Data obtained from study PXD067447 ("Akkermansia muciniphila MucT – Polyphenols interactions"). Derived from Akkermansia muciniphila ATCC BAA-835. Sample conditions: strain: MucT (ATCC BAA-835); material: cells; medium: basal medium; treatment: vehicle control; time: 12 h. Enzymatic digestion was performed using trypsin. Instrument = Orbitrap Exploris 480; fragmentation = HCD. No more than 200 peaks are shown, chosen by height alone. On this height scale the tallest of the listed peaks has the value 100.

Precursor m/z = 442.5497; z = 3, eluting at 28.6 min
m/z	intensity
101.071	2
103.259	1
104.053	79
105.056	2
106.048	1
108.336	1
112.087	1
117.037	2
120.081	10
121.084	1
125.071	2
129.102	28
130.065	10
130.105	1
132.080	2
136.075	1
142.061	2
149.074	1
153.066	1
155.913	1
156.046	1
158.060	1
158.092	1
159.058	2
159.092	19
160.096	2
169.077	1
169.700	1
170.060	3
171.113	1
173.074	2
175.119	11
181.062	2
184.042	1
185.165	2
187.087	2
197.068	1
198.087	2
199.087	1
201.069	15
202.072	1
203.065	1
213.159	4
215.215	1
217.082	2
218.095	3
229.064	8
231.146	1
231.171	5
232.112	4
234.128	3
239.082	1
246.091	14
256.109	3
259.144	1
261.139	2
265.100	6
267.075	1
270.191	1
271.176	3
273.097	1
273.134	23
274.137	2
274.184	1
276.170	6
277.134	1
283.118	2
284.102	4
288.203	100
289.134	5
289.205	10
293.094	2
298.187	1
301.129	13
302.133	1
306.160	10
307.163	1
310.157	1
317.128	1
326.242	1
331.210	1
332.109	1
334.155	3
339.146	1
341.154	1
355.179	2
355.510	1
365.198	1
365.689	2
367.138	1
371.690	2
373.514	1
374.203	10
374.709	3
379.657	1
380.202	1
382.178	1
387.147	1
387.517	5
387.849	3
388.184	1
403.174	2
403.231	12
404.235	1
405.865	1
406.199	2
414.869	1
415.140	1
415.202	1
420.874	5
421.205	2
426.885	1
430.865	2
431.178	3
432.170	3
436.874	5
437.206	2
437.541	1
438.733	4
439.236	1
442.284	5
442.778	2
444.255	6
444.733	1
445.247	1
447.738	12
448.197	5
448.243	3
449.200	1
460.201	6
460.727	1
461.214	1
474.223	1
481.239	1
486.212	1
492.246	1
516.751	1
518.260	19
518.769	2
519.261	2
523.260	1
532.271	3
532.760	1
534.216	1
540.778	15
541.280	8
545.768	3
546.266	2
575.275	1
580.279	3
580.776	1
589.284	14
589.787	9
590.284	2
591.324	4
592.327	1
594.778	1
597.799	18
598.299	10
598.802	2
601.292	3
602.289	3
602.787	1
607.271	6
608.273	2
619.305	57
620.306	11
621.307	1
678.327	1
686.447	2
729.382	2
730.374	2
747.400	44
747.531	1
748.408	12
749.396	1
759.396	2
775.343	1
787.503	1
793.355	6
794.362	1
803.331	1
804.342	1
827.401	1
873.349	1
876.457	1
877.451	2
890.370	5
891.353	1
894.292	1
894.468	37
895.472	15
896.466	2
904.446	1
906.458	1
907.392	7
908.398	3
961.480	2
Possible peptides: {"MNWFKTDDIR": "99%"}
Mods: none
Matched intensity: 70%
Taxon: Akkermansia muciniphila
Order not fixed by the main ion series: none
Fragment ions: y2 = 288.20; immonium M = 104.05; y5 = 619.31; y6 = 747.40; y7 = 894.47; int. NW-CO = 273.13; immonium W = 159.09; y4 = 518.26; y9^2 = 597.80; y8^2 = 540.78; y7 M+1 = 895.47; b2 = 246.09; y9-NH3^2 = 589.28; int. NW = 301.13; y7^2 = 447.74; y3 = 403.23; y6 M+1 = 748.41; y5 M+1 = 620.31; y1 = 175.12; int. WF-CO = 306.16; y2 M+1 = 289.21; y6^2 = 374.20; y9^2 M+1 = 598.30; immonium F = 120.08; y9-NH3^2 M+1 = 589.79; b2-NH3 = 229.06; y8^2 M+1 = 541.28; int. KTDD = 460.20; int. FK = 276.17; p-NH3^3 = 436.87; int. NWF = 448.20; y7-H2O^2 = 438.73; y5-H2O = 601.29; b3 = 432.17; y7^2 M+1 = 448.24; a2 = 218.10; y2-NH3 = 271.18; int. WF = 334.16; p-NH3^3 M+1 = 437.21; int. NW-CO M+1 = 274.14; y4 M+1 = 519.26; y6-NH3 = 730.37; y9-NH3^2 M+2 = 590.28; y6-NH3^2 = 365.69; y9^2 M+2 = 598.80; immonium M M+1 = 105.06; immonium W M+1 = 160.10; int. TD = 217.08; int. NWF M+1 = 449.20; y7-H2O = 876.46; y3 M+1 = 404.24; y1-NH3 = 158.09; y7-H2O^2 M+1 = 439.24; b3-NH3 = 415.14; int. TDD = 332.11; y5 M+2 = 621.31; int. WF-CO M+1 = 307.16; immonium R-NH3 = 112.09; int. NW M+1 = 302.13; int. FKTD = 492.25; y2-H2O = 270.19; immonium F M+1 = 121.08; p-NH3^3 M+2 = 437.54; y6-H2O^2 = 365.20; y5^2 = 310.16